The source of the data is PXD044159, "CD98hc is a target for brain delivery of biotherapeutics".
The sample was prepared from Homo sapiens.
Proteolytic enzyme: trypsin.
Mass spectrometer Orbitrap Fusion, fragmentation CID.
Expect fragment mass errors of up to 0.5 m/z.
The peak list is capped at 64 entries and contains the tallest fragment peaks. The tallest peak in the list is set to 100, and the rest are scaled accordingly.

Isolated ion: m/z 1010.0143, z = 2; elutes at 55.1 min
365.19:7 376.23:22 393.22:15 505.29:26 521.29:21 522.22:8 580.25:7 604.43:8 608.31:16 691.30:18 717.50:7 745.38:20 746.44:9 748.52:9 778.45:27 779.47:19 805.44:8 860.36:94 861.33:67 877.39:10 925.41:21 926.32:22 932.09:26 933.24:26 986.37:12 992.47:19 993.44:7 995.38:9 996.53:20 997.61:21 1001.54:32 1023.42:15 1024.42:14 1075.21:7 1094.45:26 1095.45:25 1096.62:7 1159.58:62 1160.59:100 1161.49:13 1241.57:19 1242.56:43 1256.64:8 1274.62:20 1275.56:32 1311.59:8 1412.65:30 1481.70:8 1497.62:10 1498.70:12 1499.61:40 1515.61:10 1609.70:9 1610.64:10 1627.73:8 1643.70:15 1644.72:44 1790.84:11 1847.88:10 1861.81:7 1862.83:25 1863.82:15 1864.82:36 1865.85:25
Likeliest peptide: (+229.16)-YQSHDYAFSSVEK(+229.16)
Confidence: firm, 99%
Mods: a TMT 6/10/11-plex tag on the N-terminus and a TMT 6/10/11-plex tag on K13 | Molecular formula: C86[13C]8H137N19[15N]2O28 | Calculated mass: 2018.0151 Da | Precursor mass error: -0.5 ppm | Explained intensity: 46% | Bond coverage: 12 of 12 | Protein: Prenylcysteine oxidase 1 (PCYOX1, Q9UHG3) | Residues: 169-181 | Taxon: Homo sapiens
Interpreted peaks:
- b(5), 860.36
- b(5) isotope, 861.33
- y(8), 1159.58
- y(5), 778.45
- y(2), 505.29
- b(7), 1094.45
- y(1), 376.23
- y(6), 925.41
- b(2), 521.29
- b(4), 745.38
- y(9), 1274.62
- y(7), 996.53
- b(8), 1241.57
- y(4), 691.30
- b(3), 608.31
- b(1), 393.22
- b(12), 1643.70
- b(6), 1023.42
- y(11), 1498.70
- y(12)-NH3 isotope, 1610.64
- b(11)-NH3, 1497.62
- y(12)-NH3, 1609.70
- b(4) isotope, 746.44
- y(3), 604.43
- b(2) isotope, 522.22
- y(9)-H2O, 1256.64
- y(11)-NH3, 1481.70
- b(9)-NH3, 1311.59
- a(1), 365.19
- a(4), 717.50